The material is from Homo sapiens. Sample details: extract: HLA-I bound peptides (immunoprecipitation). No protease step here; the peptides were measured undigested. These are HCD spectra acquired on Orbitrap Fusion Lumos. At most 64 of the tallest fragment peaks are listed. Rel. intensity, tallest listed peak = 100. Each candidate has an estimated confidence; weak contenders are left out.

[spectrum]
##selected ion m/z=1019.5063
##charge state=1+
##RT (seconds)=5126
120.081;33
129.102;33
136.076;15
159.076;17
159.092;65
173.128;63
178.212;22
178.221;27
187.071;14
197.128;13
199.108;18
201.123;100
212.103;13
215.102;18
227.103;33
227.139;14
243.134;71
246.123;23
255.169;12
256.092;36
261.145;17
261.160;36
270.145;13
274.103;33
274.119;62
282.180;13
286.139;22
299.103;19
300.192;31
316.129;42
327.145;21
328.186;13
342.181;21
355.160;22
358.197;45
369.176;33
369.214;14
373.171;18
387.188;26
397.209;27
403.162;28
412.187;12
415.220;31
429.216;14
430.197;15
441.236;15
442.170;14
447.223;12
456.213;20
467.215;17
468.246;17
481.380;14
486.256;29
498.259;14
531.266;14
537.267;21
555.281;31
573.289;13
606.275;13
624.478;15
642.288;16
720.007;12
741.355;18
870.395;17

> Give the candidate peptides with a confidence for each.
SLVDASWEL (0.99)

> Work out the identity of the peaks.
immonium W (159.09) | a2 (173.13) | b2 (201.12) | y2-H2O (243.13) | DAS-H2O internal (256.09) | y2 (261.15) | DAS internal (274.10) | VDA internal (286.14) | b3 (300.19) | LVD internal (328.19) | VDAS internal (373.17) | b4-H2O (397.21) | SWE internal (403.16) | b4 (415.22) | y3-H2O (429.22) | y3 (447.22) | b5-H2O (468.25) | b5 (486.26) | b6-H2O (555.28) | b6 (573.29) | b7-H2O (741.36) | b8-H2O (870.40)

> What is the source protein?
DNA-dependent metalloprotease SPRTN (SPRTN, Q9H040), residues 30 to 38.

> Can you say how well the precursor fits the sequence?
Calculated m/z: 1019.5044; error: +1.9 ppm.

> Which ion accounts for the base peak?
m/z 201.123 represents b2, namely the first 2 residues (SL), charge 1+.

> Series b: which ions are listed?
b2, b3, b4, b5 and b6.